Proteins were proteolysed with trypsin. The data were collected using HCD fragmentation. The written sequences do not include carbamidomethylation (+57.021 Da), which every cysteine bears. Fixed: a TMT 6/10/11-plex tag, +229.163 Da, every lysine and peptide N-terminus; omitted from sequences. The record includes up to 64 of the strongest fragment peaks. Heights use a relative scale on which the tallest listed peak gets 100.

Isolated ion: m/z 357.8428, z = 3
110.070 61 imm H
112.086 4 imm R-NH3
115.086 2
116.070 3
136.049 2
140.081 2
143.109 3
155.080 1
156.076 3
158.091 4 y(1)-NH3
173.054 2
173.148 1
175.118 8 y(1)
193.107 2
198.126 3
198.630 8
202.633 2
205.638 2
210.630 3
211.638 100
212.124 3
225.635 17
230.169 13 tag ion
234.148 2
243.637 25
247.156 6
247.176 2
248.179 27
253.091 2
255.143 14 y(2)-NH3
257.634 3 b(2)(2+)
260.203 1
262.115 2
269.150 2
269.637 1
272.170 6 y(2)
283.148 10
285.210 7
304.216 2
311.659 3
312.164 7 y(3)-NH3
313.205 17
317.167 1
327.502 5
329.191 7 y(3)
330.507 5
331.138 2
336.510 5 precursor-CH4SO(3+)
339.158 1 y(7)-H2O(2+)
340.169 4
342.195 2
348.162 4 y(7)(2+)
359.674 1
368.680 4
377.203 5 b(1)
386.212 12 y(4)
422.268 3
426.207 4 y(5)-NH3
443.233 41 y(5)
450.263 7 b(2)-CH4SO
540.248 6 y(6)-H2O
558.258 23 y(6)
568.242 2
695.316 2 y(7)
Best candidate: M[Oxidation]HDGGGPR, 0.99
Modifications: oxidation on M1 | Chemical formula: C40[13C]4H71N14[15N]O14S | Theoretical neutral mass: 1070.5130 Da | Precursor error: -6.0 ppm | Backbone bonds with an ion: 7 of 7